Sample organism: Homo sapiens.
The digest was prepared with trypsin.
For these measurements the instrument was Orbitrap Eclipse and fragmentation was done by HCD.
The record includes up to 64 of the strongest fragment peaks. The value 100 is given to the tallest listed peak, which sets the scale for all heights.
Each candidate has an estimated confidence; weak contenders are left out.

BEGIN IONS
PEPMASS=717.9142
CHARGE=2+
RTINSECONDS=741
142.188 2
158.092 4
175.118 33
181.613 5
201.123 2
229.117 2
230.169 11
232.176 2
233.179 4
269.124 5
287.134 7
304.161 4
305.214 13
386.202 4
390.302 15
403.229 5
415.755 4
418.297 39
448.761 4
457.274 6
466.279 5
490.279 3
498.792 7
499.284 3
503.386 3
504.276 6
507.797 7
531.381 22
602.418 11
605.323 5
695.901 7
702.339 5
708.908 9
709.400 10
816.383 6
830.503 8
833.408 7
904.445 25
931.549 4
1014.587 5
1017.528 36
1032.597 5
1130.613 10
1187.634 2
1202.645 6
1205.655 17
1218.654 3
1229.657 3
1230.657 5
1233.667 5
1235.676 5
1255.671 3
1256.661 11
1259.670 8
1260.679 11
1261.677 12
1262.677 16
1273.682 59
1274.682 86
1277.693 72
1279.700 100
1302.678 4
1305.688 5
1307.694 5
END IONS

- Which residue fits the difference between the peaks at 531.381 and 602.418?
  That is a gap of 71.037, so it matches alanine (A) (residue mass 71.037).

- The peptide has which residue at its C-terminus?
  R = arginine.

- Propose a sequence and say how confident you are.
  (+304.21)-LIANNTTVER, probability 0.99

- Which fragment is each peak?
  [(158.09, "y1-NH3"), (175.12, "y1"), (287.13, "y2-NH3"), (304.16, "y2"), (305.21, "intact tag"), (386.20, "y3-NH3"), (390.30, "a1"), (403.23, "y3"), (418.30, "b1"), (503.39, "a2"), (504.28, "y4"), (531.38, "b2"), (602.42, "b3"), (605.32, "y5"), (702.34, "y6-NH3"), (708.91, "precursor-H2O++"), (709.40, "precursor-NH3++"), (816.38, "y7-NH3"), (830.50, "b5"), (833.41, "y7"), (904.45, "y8"), (931.55, "b6"), (1014.59, "b7-H2O"), (1017.53, "y9"), (1032.60, "b7")]

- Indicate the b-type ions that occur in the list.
  b1, b2, b3, b5, b6 and b7.

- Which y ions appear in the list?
  y1, y2, y3, y4, y5, y7, y8 and y9.